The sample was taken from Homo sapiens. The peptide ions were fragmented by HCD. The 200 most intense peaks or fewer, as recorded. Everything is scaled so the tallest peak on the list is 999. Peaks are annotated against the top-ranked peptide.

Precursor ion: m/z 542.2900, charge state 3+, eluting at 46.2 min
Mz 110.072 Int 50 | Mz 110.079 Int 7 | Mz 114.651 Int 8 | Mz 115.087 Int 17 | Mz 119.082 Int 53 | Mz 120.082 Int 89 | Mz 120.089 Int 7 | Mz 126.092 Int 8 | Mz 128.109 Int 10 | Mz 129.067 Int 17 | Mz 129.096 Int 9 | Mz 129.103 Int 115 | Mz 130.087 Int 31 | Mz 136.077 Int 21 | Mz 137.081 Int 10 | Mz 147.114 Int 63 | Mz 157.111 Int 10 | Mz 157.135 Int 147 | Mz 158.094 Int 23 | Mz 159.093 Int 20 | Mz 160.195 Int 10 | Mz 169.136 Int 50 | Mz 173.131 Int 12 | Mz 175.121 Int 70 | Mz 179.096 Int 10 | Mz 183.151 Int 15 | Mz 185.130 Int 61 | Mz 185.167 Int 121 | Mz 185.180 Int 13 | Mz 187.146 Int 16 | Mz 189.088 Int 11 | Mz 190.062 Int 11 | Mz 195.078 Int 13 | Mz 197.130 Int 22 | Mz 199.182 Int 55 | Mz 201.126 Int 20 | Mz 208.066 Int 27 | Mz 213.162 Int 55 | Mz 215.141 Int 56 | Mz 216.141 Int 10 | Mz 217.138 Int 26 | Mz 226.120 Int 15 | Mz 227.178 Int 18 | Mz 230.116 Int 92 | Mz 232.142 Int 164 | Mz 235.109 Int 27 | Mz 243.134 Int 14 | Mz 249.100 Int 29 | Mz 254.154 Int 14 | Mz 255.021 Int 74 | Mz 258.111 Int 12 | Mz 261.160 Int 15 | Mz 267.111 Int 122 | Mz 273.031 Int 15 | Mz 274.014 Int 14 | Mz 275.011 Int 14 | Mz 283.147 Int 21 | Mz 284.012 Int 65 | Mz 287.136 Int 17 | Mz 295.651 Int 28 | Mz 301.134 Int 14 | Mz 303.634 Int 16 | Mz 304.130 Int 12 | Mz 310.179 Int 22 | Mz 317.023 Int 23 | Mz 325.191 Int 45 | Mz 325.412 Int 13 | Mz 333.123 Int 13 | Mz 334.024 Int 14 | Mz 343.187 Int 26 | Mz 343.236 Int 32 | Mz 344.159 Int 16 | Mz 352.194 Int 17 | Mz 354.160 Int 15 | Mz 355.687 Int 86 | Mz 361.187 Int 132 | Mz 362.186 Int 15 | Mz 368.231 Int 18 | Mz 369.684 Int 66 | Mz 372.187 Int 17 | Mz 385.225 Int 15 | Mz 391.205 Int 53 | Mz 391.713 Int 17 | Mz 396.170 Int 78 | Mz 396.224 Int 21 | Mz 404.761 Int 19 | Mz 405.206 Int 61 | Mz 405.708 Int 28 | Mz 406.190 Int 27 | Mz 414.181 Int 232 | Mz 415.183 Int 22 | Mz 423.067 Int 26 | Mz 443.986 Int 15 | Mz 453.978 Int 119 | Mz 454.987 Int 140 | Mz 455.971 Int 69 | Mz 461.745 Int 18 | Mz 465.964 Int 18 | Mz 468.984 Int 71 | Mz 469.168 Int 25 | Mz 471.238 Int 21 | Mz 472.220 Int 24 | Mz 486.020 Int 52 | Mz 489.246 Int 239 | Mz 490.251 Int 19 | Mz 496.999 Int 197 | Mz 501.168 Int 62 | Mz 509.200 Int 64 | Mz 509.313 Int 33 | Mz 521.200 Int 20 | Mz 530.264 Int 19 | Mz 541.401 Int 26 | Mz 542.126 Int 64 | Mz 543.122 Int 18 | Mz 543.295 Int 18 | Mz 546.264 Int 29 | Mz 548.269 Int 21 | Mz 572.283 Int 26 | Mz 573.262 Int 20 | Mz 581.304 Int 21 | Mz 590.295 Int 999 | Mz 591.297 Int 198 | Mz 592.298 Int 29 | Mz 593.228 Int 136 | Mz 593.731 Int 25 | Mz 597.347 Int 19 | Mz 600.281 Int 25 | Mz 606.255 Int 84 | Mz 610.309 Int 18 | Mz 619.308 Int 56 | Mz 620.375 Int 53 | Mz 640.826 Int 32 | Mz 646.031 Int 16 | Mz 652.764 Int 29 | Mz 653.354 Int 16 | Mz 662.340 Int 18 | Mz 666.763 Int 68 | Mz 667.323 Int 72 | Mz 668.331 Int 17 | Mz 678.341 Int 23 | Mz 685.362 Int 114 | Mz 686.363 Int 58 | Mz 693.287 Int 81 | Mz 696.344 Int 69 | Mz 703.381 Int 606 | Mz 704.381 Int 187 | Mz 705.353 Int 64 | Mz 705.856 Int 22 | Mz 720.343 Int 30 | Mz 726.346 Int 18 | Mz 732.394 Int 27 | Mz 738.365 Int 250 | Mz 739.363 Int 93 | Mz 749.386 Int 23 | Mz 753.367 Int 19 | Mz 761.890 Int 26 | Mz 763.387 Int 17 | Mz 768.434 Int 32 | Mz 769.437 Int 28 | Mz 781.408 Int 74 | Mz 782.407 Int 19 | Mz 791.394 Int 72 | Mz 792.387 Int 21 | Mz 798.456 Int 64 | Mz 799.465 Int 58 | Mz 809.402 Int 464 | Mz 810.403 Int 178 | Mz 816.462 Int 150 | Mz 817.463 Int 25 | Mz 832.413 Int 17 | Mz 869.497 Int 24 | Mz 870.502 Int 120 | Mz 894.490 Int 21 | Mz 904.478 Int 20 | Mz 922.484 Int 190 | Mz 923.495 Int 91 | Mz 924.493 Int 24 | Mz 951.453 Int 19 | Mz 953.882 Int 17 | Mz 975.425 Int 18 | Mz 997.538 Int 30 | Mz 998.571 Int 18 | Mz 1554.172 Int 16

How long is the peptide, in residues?
It has 15 residues.

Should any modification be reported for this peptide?
Yes, namely acetylation on the N-terminus.

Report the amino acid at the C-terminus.
Arginine (R)

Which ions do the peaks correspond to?
- 175.121: y1 +R
- 232.142: y2 +G
- 361.187: y3 +E
- 489.246: y4 +Q
- 590.295: y5 +T
- 295.651: y5^2+
- 703.381: y6 +L
- 352.194: y6^2+
- 816.462: y7 +L
- 267.111: b2 +[Acetyl]-SH
- 414.181: b3 +F
- 610.309: b5 +PV
- 667.323: b6 +G
- 738.365: b7 +A
- 369.684: b7^2+
- 809.402: b8 +A
- 405.206: b8^2+
- 922.484: b9 +L
- 461.745: b9^2+
- 157.111: y1-H2O
- 158.094: y1-NH3
- 344.159: y3-NH3
- 471.238: y4-H2O
- 472.220: y4-NH3
- 572.283: y5-H2O
- 573.262: y5-NH3
- 287.136: y5-NH3^2+
- 685.362: y6-H2O
- 343.187: y6-H2O^2+
- 798.456: y7-H2O
- 869.497: y8-H2O
- 997.538: y10-H2O
- 597.347: y12-H2O^2+
- 249.100: b2-H2O
- 396.170: b3-H2O
- 720.343: b7-H2O
- 791.394: b8-H2O
- 904.478: b9-H2O
- 781.408: a8
- 894.490: a9
- 129.067: int(GA)
- 157.135: int(AL-CO)
- 169.136: int(PV-CO)
- 185.130: int(AL)
- 187.146: int(LT-CO)
- 197.130: int(PV)
- 199.182: int(LL-CO)
- 215.141: int(LT)
- 227.178: int(LL)
- 230.116: int(TQ)
- 254.154: int(PVG)
- 258.111: int(QE)
- 325.191: int(PVGA)
- 509.313: int(PVGAAL)
- 110.072: immonium H
- 120.082: immonium F
- 405.708: b8^2+ 13C
- 415.183: b3 13C
- 490.251: y4 13C
- 591.297: y5 13C
- 592.298: y5 13C2
- 668.331: b6 13C
- 686.363: y6-H2O 13C
- 704.381: y6 13C
- 739.363: b7 13C
- 782.407: a8 13C
- 799.465: y7-H2O 13C
- 810.403: b8 13C
- 817.463: y7 13C
- 923.495: b9 13C
- 924.493: b9 13C2

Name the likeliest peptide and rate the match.
[Acetyl]-SHFPVGAALLTQEGR
ID confidence: 99%